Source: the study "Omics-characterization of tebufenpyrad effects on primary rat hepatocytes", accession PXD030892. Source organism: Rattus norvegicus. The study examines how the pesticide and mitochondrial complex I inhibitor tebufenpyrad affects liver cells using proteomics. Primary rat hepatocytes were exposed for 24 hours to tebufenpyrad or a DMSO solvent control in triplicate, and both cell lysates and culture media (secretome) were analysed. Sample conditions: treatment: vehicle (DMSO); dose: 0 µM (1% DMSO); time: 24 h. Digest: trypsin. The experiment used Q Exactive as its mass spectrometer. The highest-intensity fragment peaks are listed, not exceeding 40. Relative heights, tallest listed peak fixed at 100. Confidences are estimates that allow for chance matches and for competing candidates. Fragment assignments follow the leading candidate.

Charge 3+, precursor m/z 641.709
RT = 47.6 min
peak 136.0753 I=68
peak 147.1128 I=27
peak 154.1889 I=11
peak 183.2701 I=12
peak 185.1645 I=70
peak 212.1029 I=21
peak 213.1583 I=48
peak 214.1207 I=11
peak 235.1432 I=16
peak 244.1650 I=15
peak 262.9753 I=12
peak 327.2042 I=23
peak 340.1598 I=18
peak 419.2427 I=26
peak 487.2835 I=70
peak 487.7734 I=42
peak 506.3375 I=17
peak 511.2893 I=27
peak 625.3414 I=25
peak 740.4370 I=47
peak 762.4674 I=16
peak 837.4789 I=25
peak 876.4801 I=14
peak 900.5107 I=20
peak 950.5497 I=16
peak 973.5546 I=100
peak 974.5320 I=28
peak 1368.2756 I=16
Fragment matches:
  147.1128 y1 +K
  506.3375 y4 +VFI
  876.4801 y7 +NQQ
  973.5546 y8 +P
  487.2835 y8++
  213.1583 b2 +LV
  327.2042 b3 +N
  740.4370 b7
  837.4789 b8 +P
  419.2427 b8++
  950.5497 b9 +I
  185.1645 a2
  212.1029 int(PN)
  214.1207 int(VN)
  340.1598 int(PNQ)
Interpretation: LVNIKGDPIPNQQVFIK
Reliability: confident, 99%
Alternative assignments: n/a
Modifications: none | Chemical formula: C89H147N23O24 | Calculated mass: 1922.0989 Da | Share of listed intensity explained: 63% | Cleavages seen: 8 of 16 | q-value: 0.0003 | Neutral mass: 1922.105 Da | Residues the ladder does not order: L1-V2, I4-D7, N11-Q13, V14-I16